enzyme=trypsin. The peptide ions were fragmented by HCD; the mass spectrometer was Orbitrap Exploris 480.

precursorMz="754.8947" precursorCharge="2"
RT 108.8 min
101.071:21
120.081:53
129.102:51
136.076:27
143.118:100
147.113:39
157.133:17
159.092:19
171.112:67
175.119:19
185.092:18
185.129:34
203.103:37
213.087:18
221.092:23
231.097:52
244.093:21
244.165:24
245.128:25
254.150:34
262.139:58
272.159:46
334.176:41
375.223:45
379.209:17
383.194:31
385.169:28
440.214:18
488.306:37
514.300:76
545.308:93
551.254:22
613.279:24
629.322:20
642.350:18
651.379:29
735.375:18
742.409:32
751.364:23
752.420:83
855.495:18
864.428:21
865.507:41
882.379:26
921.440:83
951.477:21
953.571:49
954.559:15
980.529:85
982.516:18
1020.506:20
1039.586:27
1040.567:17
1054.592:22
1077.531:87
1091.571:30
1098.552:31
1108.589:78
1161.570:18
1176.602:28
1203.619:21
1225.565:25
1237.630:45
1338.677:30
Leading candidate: GLTEQDITYLLDK
Estimated confidence: confident
Other candidates: none close
PTMs: none; Molecular formula: C67H109N15O24; Monoisotopic mass: 1507.7770 Da; Precursor mass error: -1.4 ppm; Backbone bonds with an ion: 10 of 12; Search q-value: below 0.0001; Order taken from the database: G1-L2, T8-Y9
Identified fragments: 143.12 is a2; 980.53 is y8; 752.42 is y6; 1108.59 is y9; 171.11 is b2; 262.14 is y2; 231.10 is int TE; 129.10 is y1-H2O; 272.16 is b3; 1237.63 is y10; 375.22 is y3; 865.51 is y7; 147.11 is y1; 203.10 is int TE-CO; 488.31 is y4; 254.15 is b3-H2O; 383.19 is b4-H2O; 1338.68 is y11; 136.08 is Imm-Y; 244.17 is a3; 101.07 is Imm-Q; 244.09 is int QD; 213.09 is int TE-H2O
Probable co-eluting peptide: YGIVGVGEAIGDGFR (2+), giving 175.12 is y1; 221.09 is b2; 334.18 is b3; 379.21 is y3; 551.25 is y5; 735.38 is y7; 921.44 is y9; 1020.51 is y10; 1077.53 is y11; 1176.60 is y12